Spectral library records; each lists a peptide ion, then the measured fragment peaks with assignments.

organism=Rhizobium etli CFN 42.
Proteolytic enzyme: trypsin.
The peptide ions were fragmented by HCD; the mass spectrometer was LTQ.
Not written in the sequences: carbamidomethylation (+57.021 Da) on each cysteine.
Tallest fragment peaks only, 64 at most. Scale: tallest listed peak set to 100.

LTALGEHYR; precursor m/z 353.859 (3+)
110.0719 37 immonium H
112.0873 4 immonium R-17
115.0871 4
120.0814 45
129.1108 25
136.0760 12 immonium Y
142.1228 14
145.0979 44
152.1073 11
157.1342 32
158.0931 19 y1-17
169.1340 5
173.0928 25
175.1198 80 y1
178.2599 47
178.2697 20
183.1132 11
187.1446 13 a2
197.0568 19
197.1292 17 b2-18
209.1034 4
209.1404 8
214.0827 5
215.1393 12 b2
223.0839 4
232.1417 14
233.1656 8
238.1245 9 y3^2
246.1564 4
249.1241 8
270.1929 11
285.0108 17
285.1648 5
288.2036 9
293.6404 4 y4-18^2
313.2353 9
321.6833 4
324.1311 13 internal GEH
331.1568 19 y5^2
331.2180 8
338.1838 27 y2
341.2311 32
345.2251 10
348.2450 31
387.6992 20 y6^2
403.2323 17
407.1717 12
430.2784 21
442.2791 28
448.2155 8
450.1553 5
459.2768 16
469.2584 4
470.2746 39
475.2428 31 y3
477.2879 33
559.3210 13
569.3226 12
590.3730 9
604.2856 11 y4
644.2806 5 y5-17
661.3072 100 y5
774.3906 47 y6
845.4287 9 y7
Conf.: 0.99

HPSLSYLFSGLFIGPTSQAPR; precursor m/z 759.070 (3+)
110.0719 6 immonium H
120.0816 36 immonium F
129.1110 100
136.0766 16 immonium Y
175.1200 14 y1
178.2578 9
178.2679 15
233.1660 7 internal LF-28
244.0938 6
245.1701 13
261.1631 7 internal LF
272.1742 6 y2
286.1407 5 internal PTS
287.2176 5
288.1762 5
316.1683 7
378.7061 8 y7^2
400.2282 6
418.2947 16
517.3644 8
521.2520 10
536.2699 10 b10-18^2
558.3024 7 y5
580.3156 5
608.8277 5
617.8339 11
637.3387 9
646.3434 12
659.3577 23 y6
684.8831 7
694.3808 7
741.3301 5
756.4029 37 y7
798.4194 13 b7
803.8592 6
813.4258 72 y8
846.4381 8
858.4763 5
883.5107 5
884.5070 6
894.4954 7
902.9830 6
903.4699 14
926.5094 20 y9
945.4908 6 b8
954.5215 5
959.5220 12
967.5054 12
989.5346 5
1003.5278 11
1004.5148 9
1021.5494 7
1024.5421 9
1071.5394 6 b10-18
1073.5762 12 y10
1087.5771 10
1089.5413 32 b10
1177.6389 10
1182.6459 8
1202.6251 23 b11
1291.6857 29
1349.6915 11 b12
1361.7518 5
1404.7715 15
Conf.: 0.99

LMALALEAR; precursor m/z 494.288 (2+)
110.0720 5
120.0816 6
127.0874 5
129.1109 17
130.0658 8
136.0764 5
157.1344 5 internal AL-28
158.0983 4
159.0926 7
169.1344 50
170.0609 5
172.0803 3
175.0908 5 internal MA-28
175.1199 17 y1
178.2660 16
183.1503 5
185.1295 5 internal AL
185.1661 3
197.1296 6
201.1243 3
203.0855 3 internal MA
211.1454 3
213.1034 4
217.1380 52 a2
221.1299 3
230.1300 13
241.0984 6
245.1331 26 b2
246.1572 12 y2
256.1666 3 internal ALA
258.1244 4
261.1286 3
288.2043 4
316.1705 21 b3
332.1666 3
345.2262 4
364.7483 14
365.2495 37
375.1999 5 y3
488.2848 16 y4
518.3510 6
519.3546 7
522.3069 3
544.3239 5
559.3224 38 y5
606.3384 5
623.3552 3
631.4339 4
632.4396 6
657.4064 5
664.3800 3
672.4067 29 y6
686.4420 2
687.3792 2
726.4791 3
728.4939 17
729.4918 49
743.4445 100 y7
760.4023 2
786.4216 9
790.4719 6
800.5281 8
846.4515 4
874.4862 17 y8
Conf.: 0.99

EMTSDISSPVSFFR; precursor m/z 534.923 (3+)
110.0720 11
120.0815 5 immonium F
129.1109 49
130.0659 8
136.0764 5
159.0924 5
169.1344 15
175.1199 11 y1
178.2587 4
178.2686 5
185.1656 3
196.1454 4
197.1294 9
202.1277 5
214.1559 9
215.1037 3
228.1437 6
245.1699 20
302.1918 5
305.1621 4 y2-17
322.1894 5 y2
371.2180 5
373.2289 5
376.7097 23 y6^2
424.6861 4
437.2163 4
456.2701 100
469.2577 9 y3
474.2531 5
506.2376 5
510.1675 8
510.2119 5
528.1779 12
546.1902 5 b5-18
549.3022 10
550.2888 5
556.2903 64 y4
571.3014 9
587.9824 5
588.3177 6
592.3664 10
613.2685 3
624.6658 11
624.9974 22
641.2631 4
642.3425 18
655.3591 20 y5
659.2747 6 b6-18
710.8728 20
728.2952 5
738.3239 4
741.4283 9
752.4122 30 y6
768.3863 15
815.3273 10
824.9285 18
825.4292 21
833.3364 10 b8-18
839.4445 6 y7
881.4703 5
911.5351 3
926.4793 3 y8
961.4587 5
962.4445 12
Conf.: 0.99